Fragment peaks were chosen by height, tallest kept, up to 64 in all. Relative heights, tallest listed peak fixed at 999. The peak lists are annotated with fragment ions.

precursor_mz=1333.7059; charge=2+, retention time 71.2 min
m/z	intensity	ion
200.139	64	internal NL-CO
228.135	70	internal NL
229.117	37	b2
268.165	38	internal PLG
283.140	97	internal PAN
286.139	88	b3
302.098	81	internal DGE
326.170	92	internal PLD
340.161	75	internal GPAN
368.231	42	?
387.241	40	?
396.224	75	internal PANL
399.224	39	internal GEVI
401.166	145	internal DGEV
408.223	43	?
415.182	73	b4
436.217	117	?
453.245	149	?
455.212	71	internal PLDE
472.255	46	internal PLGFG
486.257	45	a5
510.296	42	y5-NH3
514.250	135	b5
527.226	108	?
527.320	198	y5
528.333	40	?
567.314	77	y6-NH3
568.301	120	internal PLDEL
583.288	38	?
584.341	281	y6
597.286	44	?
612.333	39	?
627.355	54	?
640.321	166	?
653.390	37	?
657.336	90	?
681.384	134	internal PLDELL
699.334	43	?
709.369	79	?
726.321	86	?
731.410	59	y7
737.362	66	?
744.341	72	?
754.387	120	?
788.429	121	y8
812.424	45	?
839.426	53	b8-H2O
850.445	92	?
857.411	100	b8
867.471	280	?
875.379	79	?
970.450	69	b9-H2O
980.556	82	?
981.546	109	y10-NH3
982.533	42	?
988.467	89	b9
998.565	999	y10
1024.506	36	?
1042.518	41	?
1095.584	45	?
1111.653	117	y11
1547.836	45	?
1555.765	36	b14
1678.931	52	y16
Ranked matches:
1. LDGEVITEMPLDELLPLGFGPANLL, 0.99
PTMs: none; Share of listed intensity explained: 63%; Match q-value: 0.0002; Order taken from the database: L1-D2, I6-E8, P10-L14, P16-L17, P21-L25

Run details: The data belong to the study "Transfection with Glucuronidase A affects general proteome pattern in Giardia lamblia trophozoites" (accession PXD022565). The sample originates from Giardia duodenalis assemblage B. Recorded for this sample: strain: WBC6; material: trophozoites; genotype: wild type (untransfected); medium: modified TYI-S-33. Protease: trypsin. MS instrument: Q Exactive HF | fragmentation: HCD.